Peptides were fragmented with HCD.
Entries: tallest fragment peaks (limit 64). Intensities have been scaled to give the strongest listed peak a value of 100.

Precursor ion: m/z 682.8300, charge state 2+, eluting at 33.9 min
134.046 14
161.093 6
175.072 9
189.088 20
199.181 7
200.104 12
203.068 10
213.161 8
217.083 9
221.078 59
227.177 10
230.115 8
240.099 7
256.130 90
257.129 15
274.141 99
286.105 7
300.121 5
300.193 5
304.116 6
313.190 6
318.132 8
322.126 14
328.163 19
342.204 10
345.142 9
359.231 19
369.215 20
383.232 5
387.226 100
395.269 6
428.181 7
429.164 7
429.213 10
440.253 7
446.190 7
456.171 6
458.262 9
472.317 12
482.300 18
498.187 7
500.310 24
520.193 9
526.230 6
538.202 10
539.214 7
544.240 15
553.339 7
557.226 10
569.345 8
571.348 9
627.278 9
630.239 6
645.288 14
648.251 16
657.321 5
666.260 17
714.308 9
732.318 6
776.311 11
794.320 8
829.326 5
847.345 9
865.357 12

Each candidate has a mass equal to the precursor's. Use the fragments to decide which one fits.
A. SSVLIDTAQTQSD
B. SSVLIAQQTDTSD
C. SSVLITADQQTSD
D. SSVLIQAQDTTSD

B, which is SSVLIAQQTDTSD.

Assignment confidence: probable, 90%
Matched peaks:
  134.05 y1+
  221.08 y2+
  322.13 y3+
  538.20 y5+
  666.26 y6+
  794.32 y7+
  865.36 y8+
  175.07 b2+
  274.14 b3+
  387.23 b4+
  500.31 b5+
  571.35 b6+
  203.07 y2-H2O+
  304.12 y3-H2O+
  520.19 y5-H2O+
  648.25 y6-H2O+
  776.31 y7-H2O+
  847.35 y8-H2O+
  256.13 b3-H2O+
  369.22 b4-H2O+
  482.30 b5-H2O+
  553.34 b6-H2O+
  359.23 a4+
  472.32 a5+
  161.09 internal TS-CO
  189.09 internal TS
  199.18 internal LI-CO
  200.10 internal AQ
  213.16 internal VL
  217.08 internal TD
  227.18 internal LI
  230.12 internal QT
  300.12 internal TDT-H2O
  300.19 internal SVL
  313.19 internal IAQ
  318.13 internal TDT
  328.16 internal AQQ
  345.14 internal QTD
  429.21 internal AQQT
  446.19 internal QTDT